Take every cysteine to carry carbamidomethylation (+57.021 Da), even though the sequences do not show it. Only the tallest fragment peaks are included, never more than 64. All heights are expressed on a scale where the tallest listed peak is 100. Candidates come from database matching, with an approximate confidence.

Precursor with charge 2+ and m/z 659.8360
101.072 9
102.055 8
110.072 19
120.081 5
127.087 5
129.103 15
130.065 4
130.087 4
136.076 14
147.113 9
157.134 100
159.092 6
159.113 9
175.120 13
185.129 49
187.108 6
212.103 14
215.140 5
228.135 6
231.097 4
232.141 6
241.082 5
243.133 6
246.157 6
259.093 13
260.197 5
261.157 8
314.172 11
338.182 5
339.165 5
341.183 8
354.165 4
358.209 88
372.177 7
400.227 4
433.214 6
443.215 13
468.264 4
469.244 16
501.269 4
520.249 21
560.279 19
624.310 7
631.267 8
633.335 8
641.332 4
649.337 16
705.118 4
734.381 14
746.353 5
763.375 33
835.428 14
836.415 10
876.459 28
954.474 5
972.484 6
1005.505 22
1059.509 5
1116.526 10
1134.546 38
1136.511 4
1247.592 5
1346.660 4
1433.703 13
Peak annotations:
- 147.113: y1
- 261.157: y2
- 358.209: y3
- 649.337: y5
- 763.375: y6
- 876.459: y7
- 1005.505: y8
- 1134.546: y9
- 185.129: b2
- 314.172: b3
- 443.215: b4
- 129.103: y1-H2O
- 130.087: y1-NH3
- 341.183: y3-NH3
- 469.244: y4-NH3
- 746.353: y6-NH3
- 1116.526: y9-H2O
- 157.134: a2
- 212.103: PN internal
- 215.140: IE-CO internal
- 228.135: LN internal
- 231.097: EE-CO internal
- 241.082: EE-H2O internal
- 243.133: IE internal
- 259.093: EE internal
- 354.165: IEE-H2O internal
- 372.177: IEE internal
- 101.072: imm Q
- 102.055: imm E
- 136.076: imm Y
Interpretation: AIEELNYQPNK
Posterior probability: 0.99
Close rivals: none
PTMs: none; Molecular formula: C58H91N15O20; Theoretical neutral mass: 1317.6565 Da; Error: +0.7 ppm; Cleavages seen: 8 of 10; Precursor neutral mass: 1317.657 Da

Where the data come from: The sample analysed here came from Enterobacter cloacae. Experimental condition: strain: ATCC 23355; material: cell lysate; extract: streptavidin enrichment of click-labelled proteins. The protein sample was treated with trypsin for digestion. The measurements were made on Q Exactive Plus. Fragment peaks have been charge-reduced to 1+ wherever their charge could be determined.